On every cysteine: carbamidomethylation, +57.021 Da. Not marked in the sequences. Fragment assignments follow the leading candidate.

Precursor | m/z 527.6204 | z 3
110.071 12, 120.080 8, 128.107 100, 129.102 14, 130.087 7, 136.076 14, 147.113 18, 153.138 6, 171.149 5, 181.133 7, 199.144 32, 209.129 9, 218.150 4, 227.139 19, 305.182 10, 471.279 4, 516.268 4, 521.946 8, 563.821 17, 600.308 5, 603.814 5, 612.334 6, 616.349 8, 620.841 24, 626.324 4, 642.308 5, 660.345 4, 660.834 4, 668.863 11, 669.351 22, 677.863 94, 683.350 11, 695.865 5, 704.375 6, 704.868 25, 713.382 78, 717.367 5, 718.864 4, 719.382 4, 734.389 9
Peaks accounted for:
* 110.071 = immonium H
* 128.107 = a1
* 129.102 = y1-H2O
* 130.087 = y1-NH3
* 147.113 = y1
* 199.144 = a2
* 209.129 = b2-H2O
* 227.139 = b2
* 305.182 = y3
* 521.946 = parent-NH3+++
* 563.821 = y11++
* 600.308 = y6
* 612.334 = y12-NH3++
* 620.841 = y12++
* 668.863 = y13-H2O++
* 669.351 = y13-NH3++
* 677.863 = y13++
* 704.375 = y14-H2O++
* 704.868 = y14-NH3++
* 713.382 = y14++
First choice: [Acetyl]-LANNGTVLRASHGTK
Est. probability: 99%
Molecular formula: C66H113N23O22
Calculated mass: 1579.8431 Da
Error: -2.3 ppm
Cleavages seen: 7 of 14
From protein: 5'-nucleotidase domain-containing protein 1 (NT5DC1, Q5TFE4)
Protein's organism: Homo sapiens

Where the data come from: The sample was prepared from Homo sapiens. Proteins were digested with trypsin. The method of fragmentation was HCD.